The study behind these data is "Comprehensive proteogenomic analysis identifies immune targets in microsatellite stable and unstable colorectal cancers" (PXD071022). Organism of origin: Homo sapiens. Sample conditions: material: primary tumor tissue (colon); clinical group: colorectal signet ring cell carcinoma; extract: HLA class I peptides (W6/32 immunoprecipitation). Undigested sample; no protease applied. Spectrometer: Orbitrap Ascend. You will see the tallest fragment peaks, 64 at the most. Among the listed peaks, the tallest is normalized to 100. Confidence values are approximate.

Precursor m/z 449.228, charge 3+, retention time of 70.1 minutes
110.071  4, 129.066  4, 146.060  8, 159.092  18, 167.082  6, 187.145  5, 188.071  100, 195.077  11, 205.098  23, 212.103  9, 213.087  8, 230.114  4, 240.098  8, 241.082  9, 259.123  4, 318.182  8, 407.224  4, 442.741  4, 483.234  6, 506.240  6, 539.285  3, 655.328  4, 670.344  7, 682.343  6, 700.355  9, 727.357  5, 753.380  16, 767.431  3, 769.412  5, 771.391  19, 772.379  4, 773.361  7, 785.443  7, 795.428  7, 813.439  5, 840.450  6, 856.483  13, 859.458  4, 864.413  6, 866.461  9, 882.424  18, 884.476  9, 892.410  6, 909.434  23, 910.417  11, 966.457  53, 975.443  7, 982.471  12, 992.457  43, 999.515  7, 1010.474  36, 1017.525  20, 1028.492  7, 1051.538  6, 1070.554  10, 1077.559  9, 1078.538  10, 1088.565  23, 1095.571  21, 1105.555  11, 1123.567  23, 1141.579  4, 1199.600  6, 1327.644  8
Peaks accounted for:
205.098 y(1)
318.182 y(2)
859.458 y(6)
1017.525 y(8)
1088.565 y(9)
1028.492 b(9)
1141.579 b(10)
999.515 y(8)-H2O
1070.554 y(9)-H2O
1199.600 y(10)-H2O
240.098 b(2)-H2O
241.082 b(2)-NH3
772.379 b(7)-H2O
773.361 b(7)-NH3
909.434 b(8)-H2O
910.417 b(8)-NH3
1010.474 b(9)-H2O
506.240 b(9)-NH3++
1123.567 b(10)-H2O
230.114 a(2)
110.071 immonium H
159.092 immonium W
Best match: QEAGTFRHTLW
Confidence: secure, 99%
Mods: none
Elemental formula: C61H88N18O17
Matched intensity: 34%
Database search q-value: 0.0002
Protein match: E3 ubiquitin-protein ligase RNF213 (RNF213, Q63HN8)
Residues: 3615-3625
Taxon: Homo sapiens
Precursor neutral mass: 1344.662 Da
Stretches of unproven order: Q1-E2, G4-T5, F6-T9